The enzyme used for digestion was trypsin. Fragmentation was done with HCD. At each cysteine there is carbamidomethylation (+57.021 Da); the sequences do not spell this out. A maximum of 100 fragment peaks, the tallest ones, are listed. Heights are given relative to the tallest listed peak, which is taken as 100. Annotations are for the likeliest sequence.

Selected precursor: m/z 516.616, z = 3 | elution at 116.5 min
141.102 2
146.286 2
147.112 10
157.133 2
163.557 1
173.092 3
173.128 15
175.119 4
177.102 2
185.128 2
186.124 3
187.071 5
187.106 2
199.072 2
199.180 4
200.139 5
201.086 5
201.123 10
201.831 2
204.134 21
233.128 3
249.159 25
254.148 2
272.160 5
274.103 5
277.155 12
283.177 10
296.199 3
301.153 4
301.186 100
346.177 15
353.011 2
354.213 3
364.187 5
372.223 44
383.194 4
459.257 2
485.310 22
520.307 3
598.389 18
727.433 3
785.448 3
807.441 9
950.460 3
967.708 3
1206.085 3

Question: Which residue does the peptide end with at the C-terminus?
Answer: That is lysine (K).

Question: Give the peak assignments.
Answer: 147.112 y1, 157.133 IA-28 internal, 173.092 AE-28 internal, 173.128 LS-28 internal, 185.128 IA internal, 186.124 y2-18, 187.071 GE internal, 187.106 y2-17, 201.086 AE internal, 201.123 LS internal, 204.134 y2, 249.159 a2, 254.148 SIA-18 internal, 272.160 SIA internal, 274.103 ESG internal, 277.155 b2, 283.177 y3-18, 301.186 y3, 346.177 b3-18, 354.213 y4-18, 364.187 b3, 372.223 y4, 459.257 b4-18, 485.310 y5, 598.389 y6, 727.433 y7

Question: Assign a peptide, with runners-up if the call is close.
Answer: YLSIAESGELLAPGK - very high, 99%

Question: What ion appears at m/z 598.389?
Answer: Peak at m/z 598.389, assigned y6: the last 6 residues (LLAPGK), charge 1+.